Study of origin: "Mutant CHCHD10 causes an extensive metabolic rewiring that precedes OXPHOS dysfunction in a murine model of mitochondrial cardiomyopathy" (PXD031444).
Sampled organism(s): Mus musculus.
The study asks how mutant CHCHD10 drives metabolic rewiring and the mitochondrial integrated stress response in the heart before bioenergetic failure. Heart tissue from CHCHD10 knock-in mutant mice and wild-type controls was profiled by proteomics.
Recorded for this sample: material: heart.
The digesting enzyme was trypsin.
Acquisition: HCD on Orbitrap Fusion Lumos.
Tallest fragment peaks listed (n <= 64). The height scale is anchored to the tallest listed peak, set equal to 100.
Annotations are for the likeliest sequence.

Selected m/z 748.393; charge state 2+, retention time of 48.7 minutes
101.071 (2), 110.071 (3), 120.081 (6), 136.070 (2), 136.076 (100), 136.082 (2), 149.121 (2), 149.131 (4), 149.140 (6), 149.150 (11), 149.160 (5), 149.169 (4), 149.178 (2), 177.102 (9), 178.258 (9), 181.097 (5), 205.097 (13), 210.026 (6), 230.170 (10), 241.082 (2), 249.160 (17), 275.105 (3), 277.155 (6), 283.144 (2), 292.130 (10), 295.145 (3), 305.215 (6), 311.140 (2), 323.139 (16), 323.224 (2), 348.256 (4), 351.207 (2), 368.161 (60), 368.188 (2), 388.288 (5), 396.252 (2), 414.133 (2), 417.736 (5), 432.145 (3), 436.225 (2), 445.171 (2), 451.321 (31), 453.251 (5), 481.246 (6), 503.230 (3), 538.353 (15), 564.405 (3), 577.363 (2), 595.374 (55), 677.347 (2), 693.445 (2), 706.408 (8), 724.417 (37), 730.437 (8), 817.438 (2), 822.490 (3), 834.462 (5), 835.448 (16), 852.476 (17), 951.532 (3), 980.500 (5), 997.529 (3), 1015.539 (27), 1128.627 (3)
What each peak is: imm. Q at 101.071 | imm. F at 120.081 | imm. Y at 136.076 | a2 at 177.102 | b2 at 205.097 | int(YI-CO) at 249.160 | int(YI) at 277.155 | int(FY-CO) at 283.144 | int(YQ) at 292.130 | intact tag at 305.215 | int(FY) at 311.140 | b3 at 368.161 | y5-H2O(2+) at 417.736 | y1 at 451.321 | a4 at 453.251 | b4 at 481.246 | y2 at 538.353 | y3-H2O at 577.363 | y3 at 595.374 | y4-H2O at 706.408 | y4 at 724.417 | y5-H2O at 834.462 | y5-NH3 at 835.448 | y5 at 852.476 | y6-H2O at 997.529 | y6 at 1015.539 | y7 at 1128.627
Suggested sequence: GFYIYQEGSK[TMTpro] 99%
Modified residues: a TMTpro tag on K10 | Bond coverage: 8 of 9 | Protein's organism: Mus musculus | Residues whose order the peaks leave open: G1-F2